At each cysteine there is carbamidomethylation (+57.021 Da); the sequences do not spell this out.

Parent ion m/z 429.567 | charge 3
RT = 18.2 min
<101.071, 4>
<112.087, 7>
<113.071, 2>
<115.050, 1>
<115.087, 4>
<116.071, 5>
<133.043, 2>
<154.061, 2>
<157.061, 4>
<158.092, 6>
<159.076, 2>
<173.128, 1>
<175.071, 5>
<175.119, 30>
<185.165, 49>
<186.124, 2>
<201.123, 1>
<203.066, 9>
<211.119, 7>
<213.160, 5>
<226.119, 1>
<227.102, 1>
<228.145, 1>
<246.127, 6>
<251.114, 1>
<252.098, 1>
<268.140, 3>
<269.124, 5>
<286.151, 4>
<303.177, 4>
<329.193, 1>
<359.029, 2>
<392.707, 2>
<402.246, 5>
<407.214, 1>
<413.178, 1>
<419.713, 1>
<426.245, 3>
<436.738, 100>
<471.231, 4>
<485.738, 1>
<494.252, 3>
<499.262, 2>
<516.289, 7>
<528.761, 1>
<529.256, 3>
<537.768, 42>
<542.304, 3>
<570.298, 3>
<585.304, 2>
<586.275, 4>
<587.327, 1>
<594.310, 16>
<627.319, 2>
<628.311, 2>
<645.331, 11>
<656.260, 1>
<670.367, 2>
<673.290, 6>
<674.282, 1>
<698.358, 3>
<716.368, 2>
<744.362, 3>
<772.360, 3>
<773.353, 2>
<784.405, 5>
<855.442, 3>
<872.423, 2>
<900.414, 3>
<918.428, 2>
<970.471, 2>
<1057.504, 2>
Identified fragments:
175.119: y1
303.177: y2
402.246: y3
516.289: y4
645.331: y5
436.738: y7(2+)
494.252: y8(2+)
537.768: y9(2+)
594.310: y10(2+)
213.160: b2
158.092: y1-NH3
286.151: y2-NH3
499.262: y4-NH3
627.319: y5-H2O
784.405: y6-NH3
392.707: y6-NH3(2+)
855.442: y7-NH3
970.471: y8-NH3
485.738: y8-NH3(2+)
1057.504: y9-NH3
528.761: y9-H2O(2+)
529.256: y9-NH3(2+)
585.304: y10-H2O(2+)
185.165: a2
173.128: IS-CO internal
175.071: SD-CO internal
201.123: IS internal
203.066: SD internal
228.145: AR internal
471.231: AREN internal
101.071: immonium Q
112.087: immonium R-NH3
Top hit: VISDARENVQR, secure
Modified residues: none
Elemental formula: C52H91N19O19
Calculated monoisotopic mass: 1285.6739 Da
Share of listed intensity explained: 77%
Cleavages seen: 9 of 10
Order not shown by the fragments: A5-R6

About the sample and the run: The sample derives from Equus caballus. Sample conditions: material: synovial fluid; extract: ProteoMiner depleted. Proteins were digested with trypsin. Instrument used: Q Exactive.